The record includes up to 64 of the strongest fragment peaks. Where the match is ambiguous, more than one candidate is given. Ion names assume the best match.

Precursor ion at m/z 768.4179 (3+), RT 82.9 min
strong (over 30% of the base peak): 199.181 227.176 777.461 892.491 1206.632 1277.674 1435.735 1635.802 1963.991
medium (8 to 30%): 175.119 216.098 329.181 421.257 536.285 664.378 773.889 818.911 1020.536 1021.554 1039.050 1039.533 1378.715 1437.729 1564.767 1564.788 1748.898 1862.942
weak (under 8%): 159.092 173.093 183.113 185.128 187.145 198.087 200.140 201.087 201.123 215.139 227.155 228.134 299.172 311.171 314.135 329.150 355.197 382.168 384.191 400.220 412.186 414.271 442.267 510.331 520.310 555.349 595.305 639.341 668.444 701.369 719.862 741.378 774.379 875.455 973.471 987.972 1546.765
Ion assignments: y1 at 175.119, y3 at 421.257, y4 at 536.285, y5 at 664.378, y6 at 777.461, y7 at 892.491, y8 at 1020.536, y9 at 1206.632, y10 at 1277.674, y10++ at 639.341, y11 at 1378.715, y12 at 1435.735, y13 at 1564.767, y14 at 1635.802, y15 at 1748.898, y16 at 1862.942, y17 at 1963.991, y18++ at 1039.050, b2 at 227.176, b5 at 555.349, b6 at 668.444, y7-NH3 at 875.455, y9-NH3++ at 595.305, y13-H2O at 1546.765, y13-H2O++ at 773.889, y13-NH3++ at 774.379, a2 at 199.181, internal-TA at 173.093, internal-LA at 185.128, internal-IT-CO at 187.145, internal-TN-H2O at 198.087, internal-NL-CO at 200.140, internal-AE at 201.087, internal-IT at 215.139, internal-TN at 216.098, internal-NL at 228.134, internal-NLA at 299.172, internal-ITN-H2O at 311.171, internal-ITN at 329.181, internal-TNLA at 400.220, internal-LITN at 442.267, imm W at 159.092
Best hit: LLITNLAEGTAWQDIKDFVR
Confidence: almost certain, 99%
Other candidates: none in contention
Chemical formula: C105H167N27O31
Calculated monoisotopic mass: 2302.2321 Da
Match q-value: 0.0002
Taxon: Candida albicans
Order not fixed by the main ion series: F18-V19

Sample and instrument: Sample: Candida albicans. The study develops mass spectrometry and bioinformatics pipelines to detect low-level amino acid misincorporation across the Candida albicans proteome. It compares a wild-type strain with an engineered strain that misincorporates leucine at high levels at CUG codons. Each lysate was split into 8 gel fractions, and the fractions were reinjected using exclusion lists. Cleavage enzyme: trypsin. Measured on Q Exactive.